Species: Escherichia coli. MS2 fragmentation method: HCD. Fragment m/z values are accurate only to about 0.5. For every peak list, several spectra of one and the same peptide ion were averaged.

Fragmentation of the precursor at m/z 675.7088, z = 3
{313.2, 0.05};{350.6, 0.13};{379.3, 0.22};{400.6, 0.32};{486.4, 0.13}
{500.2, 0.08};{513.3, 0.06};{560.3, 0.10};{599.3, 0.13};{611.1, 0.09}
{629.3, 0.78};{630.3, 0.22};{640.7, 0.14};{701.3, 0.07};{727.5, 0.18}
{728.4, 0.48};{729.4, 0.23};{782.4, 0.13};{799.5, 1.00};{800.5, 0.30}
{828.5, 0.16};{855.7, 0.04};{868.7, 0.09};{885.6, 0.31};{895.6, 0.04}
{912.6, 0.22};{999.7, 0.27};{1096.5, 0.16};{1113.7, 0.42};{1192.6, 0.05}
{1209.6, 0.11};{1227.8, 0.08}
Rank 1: RNMINVALNNGTL(+6)QHPVK, 90%
Molecular formula: C80[13C]6H147N29O25S
Monoisotopic mass: 2024.1045 Da
Matched intensity: 78%
Protein: Small ribosomal subunit protein uS5 (rpsE, P0A7W1)
Taxon: Escherichia coli
Marked peaks: 400.6 (b7^2), 500.2 (y9^2), 599.3 (b11^2), 629.3 (b5), 630.3 (b5 isotope), 727.5 (y6), 728.4 (b6), 729.4 (b6 isotope), 782.4 (b7-17), 799.5 (b7), 800.5 (b7 isotope), 828.5 (y7), 885.6 (y8), 895.6 (b8-17), 912.6 (b8), 999.7 (y9), 1113.7 (y10)